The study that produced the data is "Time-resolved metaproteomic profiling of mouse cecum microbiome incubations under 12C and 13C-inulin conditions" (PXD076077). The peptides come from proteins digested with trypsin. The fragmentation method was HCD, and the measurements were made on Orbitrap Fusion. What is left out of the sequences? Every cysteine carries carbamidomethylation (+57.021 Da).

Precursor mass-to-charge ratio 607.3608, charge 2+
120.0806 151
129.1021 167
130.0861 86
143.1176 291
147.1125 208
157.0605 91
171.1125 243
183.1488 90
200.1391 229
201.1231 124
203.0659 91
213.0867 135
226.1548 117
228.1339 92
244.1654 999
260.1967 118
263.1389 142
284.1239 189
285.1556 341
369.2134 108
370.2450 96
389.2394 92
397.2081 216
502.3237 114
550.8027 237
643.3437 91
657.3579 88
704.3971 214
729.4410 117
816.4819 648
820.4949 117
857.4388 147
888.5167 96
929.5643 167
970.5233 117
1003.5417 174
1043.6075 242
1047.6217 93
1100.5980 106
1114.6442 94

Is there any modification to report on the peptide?
None to report.

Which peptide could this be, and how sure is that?
VANISNIIELK (0.99)

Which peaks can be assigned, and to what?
[(147.1125, "y1"), (260.1967, "y2"), (389.2394, "y3"), (502.3237, "y4"), (816.4819, "y7"), (929.5643, "y8"), (1043.6075, "y9"), (1114.6442, "y10"), (171.1125, "b2"), (285.1556, "b3"), (129.1021, "y1-H2O"), (130.0861, "y1-NH3"), (143.1176, "a2")]
Likely co-fragmented peptide: LPDAIFVVDPK (2+), giving y2 244.1654, b4 397.2081, b6 657.3579, y6 704.3971, y8 888.5167, b9 970.5233, y9 1003.5417, y10 1100.5980